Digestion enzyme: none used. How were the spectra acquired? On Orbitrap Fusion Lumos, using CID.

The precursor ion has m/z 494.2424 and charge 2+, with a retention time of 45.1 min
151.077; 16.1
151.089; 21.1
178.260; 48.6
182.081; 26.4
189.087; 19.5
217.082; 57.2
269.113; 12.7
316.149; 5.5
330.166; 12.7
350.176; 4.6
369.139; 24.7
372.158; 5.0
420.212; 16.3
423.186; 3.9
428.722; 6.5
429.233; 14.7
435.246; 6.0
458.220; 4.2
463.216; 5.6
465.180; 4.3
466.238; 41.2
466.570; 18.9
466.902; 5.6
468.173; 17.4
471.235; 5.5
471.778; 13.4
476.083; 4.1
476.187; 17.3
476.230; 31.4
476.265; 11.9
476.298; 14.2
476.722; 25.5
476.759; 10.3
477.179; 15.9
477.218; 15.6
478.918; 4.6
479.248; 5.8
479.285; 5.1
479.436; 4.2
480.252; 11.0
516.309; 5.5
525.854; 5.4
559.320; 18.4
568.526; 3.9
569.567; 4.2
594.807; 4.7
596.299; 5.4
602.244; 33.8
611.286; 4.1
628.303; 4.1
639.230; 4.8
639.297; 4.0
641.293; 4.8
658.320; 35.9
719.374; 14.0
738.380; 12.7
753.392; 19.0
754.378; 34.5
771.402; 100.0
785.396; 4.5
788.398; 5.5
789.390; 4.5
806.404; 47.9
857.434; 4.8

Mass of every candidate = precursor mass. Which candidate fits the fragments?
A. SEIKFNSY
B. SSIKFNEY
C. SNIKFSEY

SEIKFNSY, candidate A.

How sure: 0.98
Fragment assignments: y1 182.08 | a2 189.09 | b2 217.08 | y2 269.11 | b3 330.17 | y5-NH3 641.29 | y5 658.32 | b6 719.37 | y6-H2O 753.39 | y6-NH3 754.38 | y6 771.40 | b7-H2O 788.40 | b7 806.40